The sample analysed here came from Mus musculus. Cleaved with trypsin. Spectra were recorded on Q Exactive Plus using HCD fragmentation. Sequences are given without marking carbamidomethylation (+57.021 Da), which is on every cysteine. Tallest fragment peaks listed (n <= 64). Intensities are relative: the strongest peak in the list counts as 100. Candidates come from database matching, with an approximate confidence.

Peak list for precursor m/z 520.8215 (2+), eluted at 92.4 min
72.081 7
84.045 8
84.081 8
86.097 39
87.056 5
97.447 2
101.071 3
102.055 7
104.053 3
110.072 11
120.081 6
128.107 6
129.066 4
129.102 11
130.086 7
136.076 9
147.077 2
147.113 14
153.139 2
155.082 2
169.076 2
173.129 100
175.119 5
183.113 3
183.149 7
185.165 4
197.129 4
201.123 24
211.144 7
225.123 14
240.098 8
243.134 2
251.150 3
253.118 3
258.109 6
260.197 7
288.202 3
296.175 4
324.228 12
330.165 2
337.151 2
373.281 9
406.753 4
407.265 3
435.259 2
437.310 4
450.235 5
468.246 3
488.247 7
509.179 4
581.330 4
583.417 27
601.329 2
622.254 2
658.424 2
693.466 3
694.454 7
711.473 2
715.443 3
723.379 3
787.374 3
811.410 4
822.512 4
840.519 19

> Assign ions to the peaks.
immonium E-H2O at 84.045, immonium K-NH3 at 84.081, immonium L/I at 86.097, immonium Q at 101.071, immonium E at 102.055, y1-H2O at 129.102, y1-NH3 at 130.086, y1 at 147.113, a2 at 173.129, b2-H2O at 183.113, PI-CO internal at 183.149, b2 at 201.123, PI internal at 211.144, IE-H2O internal at 225.123, EQ-H2O internal at 240.098, IE internal at 243.134, EQ internal at 258.109, y2 at 260.197, PIL internal at 324.228, b3 at 330.165, y3 at 373.281, PILL internal at 437.310, IEQP internal at 468.246, y5 at 583.417, y6-NH3 at 694.454, y6 at 711.473, y7-H2O at 822.512, y7 at 840.519

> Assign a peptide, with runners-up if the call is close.
#1 SIEQPILLK: almost certain

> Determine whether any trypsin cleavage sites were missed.
No missed cleavages.

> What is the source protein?
Ras GTPase-activating protein 3 (Rasa3, Q60790), residues 571 to 579.

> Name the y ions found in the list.
y1, y2, y3, y5, y6 and y7.